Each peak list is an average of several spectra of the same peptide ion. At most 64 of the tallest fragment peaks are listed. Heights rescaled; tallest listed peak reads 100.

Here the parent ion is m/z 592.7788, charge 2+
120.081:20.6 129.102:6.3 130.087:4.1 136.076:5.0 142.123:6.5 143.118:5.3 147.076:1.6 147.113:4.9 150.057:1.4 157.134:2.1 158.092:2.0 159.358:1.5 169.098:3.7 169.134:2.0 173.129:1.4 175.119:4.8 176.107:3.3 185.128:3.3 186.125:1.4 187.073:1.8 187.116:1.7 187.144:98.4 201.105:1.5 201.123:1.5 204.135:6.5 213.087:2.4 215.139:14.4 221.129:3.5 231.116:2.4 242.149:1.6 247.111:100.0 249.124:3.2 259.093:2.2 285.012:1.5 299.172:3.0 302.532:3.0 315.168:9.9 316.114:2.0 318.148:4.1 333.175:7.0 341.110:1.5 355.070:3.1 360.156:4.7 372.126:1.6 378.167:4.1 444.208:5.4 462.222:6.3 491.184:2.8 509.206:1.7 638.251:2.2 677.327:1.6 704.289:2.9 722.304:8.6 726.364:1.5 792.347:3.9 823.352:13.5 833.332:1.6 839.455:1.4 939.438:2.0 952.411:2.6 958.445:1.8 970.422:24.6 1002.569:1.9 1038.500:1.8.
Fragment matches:
  147.113 y1
  204.135 y2
  333.175 y3
  462.222 y4
  722.304 y6
  823.352 y7
  970.422 y8
  215.139 b2
  129.102 y1-H2O
  130.087 y1-NH3
  186.125 y2-H2O
  315.168 y3-H2O
  444.208 y4-H2O
  704.289 y6-H2O
  952.411 y8-H2O
  187.144 a2
  187.073 internal EG
  221.129 internal FT-CO
  231.116 internal FT-H2O
  249.124 internal FT
  259.093 internal EE
  316.114 internal EEG
  360.156 internal FTE-H2O
  378.167 internal FTE
  491.184 internal TEME
  509.206 internal FTEM
  120.081 immonium F
Leading candidate: TIFTEMEEGK, very strong, 99%
Calculated mass: 1183.5431 Da | Share of listed intensity explained: 58%

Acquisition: The origin of the sample is Escherichia coli. The fragmentation method was HCD.